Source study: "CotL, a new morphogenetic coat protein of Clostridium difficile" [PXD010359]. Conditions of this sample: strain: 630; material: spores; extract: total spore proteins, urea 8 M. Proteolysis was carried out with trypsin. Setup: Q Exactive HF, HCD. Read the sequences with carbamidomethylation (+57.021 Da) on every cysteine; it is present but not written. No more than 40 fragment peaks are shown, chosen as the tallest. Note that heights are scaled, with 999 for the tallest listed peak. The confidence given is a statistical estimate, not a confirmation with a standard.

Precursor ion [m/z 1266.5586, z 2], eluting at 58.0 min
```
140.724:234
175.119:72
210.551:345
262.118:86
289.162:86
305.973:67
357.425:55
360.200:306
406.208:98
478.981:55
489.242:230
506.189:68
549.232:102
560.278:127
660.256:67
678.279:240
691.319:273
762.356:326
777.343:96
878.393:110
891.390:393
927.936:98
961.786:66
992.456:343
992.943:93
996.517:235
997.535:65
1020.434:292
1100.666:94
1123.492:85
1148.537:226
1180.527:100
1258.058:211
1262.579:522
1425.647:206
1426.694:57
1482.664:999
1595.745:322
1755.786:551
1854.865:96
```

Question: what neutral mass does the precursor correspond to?
Using (m/z − 1.00728) × 2, the mass is 2531.103 Da.

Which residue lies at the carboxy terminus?
Arginine, R.

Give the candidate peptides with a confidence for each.
1. ATNFDEVCLGYNKEEAMAEANR	high, 99%

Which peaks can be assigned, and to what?
175.119: y(1)
289.162: y(2)
360.200: y(3)
489.242: y(4)
560.278: y(5)
691.319: y(6)
762.356: y(7)
891.390: y(8)
1020.434: y(9)
1148.537: y(10)
1262.579: y(11)
1425.647: y(12)
1482.664: y(13)
1595.745: y(14)
1755.786: y(15)
878.393: y(15)++
1854.865: y(16)
927.936: y(16)++
992.456: y(17)++
1123.492: y(19)++
1180.527: y(20)++
549.232: b(5)
678.279: b(6)
777.343: b(7)
660.256: b(6)-H2O
1258.058: precursor-NH3++
262.118: internal-NF
406.208: internal-YNK
506.189: internal-NFDE

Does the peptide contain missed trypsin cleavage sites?
After K13; 1 in total.

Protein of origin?
Glutamate synthase (aspB1, Q18C58), residues 19 to 40.

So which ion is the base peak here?
m/z 1482.664 is y(13): the last 13 residues (GYNKEEAMAEANR), charge 1+.